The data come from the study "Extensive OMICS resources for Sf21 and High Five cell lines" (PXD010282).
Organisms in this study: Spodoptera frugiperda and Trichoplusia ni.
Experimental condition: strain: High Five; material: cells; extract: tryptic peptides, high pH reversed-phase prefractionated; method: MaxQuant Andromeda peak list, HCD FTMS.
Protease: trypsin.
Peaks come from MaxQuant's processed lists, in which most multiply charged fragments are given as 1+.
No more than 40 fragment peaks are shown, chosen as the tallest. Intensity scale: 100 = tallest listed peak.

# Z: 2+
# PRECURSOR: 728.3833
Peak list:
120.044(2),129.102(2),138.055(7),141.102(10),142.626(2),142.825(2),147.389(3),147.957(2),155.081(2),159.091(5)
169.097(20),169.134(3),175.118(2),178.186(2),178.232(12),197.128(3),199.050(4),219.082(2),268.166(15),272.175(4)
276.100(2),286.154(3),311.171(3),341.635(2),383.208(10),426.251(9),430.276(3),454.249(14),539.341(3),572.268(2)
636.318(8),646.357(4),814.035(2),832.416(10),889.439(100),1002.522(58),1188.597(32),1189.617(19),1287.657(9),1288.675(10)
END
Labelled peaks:
175.118: y1 +R
430.276: y4 +ALA
646.357: y6 +SE
832.416: y8 +GE
889.439: y9 +G
1002.522: y10 +I
1188.597: y11 +W
1287.657: y12 +V
169.097: b2 +AP
268.166: b3 +V
454.249: b4 +W
141.102: a2
426.251: a4
169.134: internal PV-CO
197.128: internal PV
286.154: internal VW
383.208: internal PVW
159.091: Imm-W
Peptide call: APVWIGGESEALAR (prob. 0.99)
PTMs: none; Formula: C65H102N18O20; Precursor mass error: +0.2 ppm; Explained intensity: 76%; Precursor neutral mass: 1454.752 Da